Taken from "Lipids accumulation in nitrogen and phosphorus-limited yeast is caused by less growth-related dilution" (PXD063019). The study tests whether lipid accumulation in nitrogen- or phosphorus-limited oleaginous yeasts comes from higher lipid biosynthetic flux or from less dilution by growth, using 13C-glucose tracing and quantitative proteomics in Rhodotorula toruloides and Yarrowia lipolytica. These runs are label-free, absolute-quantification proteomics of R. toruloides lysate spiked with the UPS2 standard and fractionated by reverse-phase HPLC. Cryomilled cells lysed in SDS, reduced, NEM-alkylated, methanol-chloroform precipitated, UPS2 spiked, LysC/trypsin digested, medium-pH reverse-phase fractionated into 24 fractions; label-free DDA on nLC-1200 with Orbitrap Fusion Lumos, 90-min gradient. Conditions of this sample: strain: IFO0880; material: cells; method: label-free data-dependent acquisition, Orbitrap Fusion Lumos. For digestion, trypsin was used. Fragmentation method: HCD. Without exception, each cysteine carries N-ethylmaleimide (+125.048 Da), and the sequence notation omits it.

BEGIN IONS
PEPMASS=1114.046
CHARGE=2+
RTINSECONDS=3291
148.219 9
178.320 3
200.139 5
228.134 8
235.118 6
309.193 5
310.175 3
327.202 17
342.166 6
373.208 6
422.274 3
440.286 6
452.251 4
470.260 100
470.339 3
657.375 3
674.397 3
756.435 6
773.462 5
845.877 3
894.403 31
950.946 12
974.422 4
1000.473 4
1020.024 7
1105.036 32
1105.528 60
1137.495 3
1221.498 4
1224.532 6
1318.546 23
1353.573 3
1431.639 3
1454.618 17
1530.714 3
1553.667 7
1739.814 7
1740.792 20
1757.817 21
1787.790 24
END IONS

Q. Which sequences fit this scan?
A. {"QVVLPHVTESYSSSQDPPEK": "99%"}

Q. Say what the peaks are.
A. {"373.208": "y3", "470.260": "y4", "974.422": "y9", "1137.495": "y10", "1224.532": "y11", "1353.573": "y12", "1454.618": "y13", "1553.667": "y14", "845.877": "y15 2+", "1787.790": "y16", "894.403": "y16 2+", "950.946": "y17 2+", "1000.473": "y18 2+", "228.134": "b2", "327.202": "b3", "440.286": "b4", "674.397": "b6", "773.462": "b7", "1757.817": "b16", "452.251": "y4-H2O", "309.193": "b3-H2O", "310.175": "b3-NH3", "422.274": "b4-H2O", "657.375": "b6-NH3", "756.435": "b7-NH3", "1739.814": "b16-H2O", "1740.792": "b16-NH3", "200.139": "a2", "1105.036": "p-H2O 2+", "1105.528": "p-NH3 2+", "235.118": "int(PH)"}

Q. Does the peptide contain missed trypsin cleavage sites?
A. Missed cleavages: none.

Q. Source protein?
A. Ubiquitin-activating enzyme E1 1 (Rt10032_c19g6147, A0A511KP31, Rhodotorula toruloides), residues 573 to 592 (not unique: other genes encoding it, 2).

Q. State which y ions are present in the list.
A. y3, y4, y9, y10, y11, y12, y13, y14, y15, y16, y17 and y18.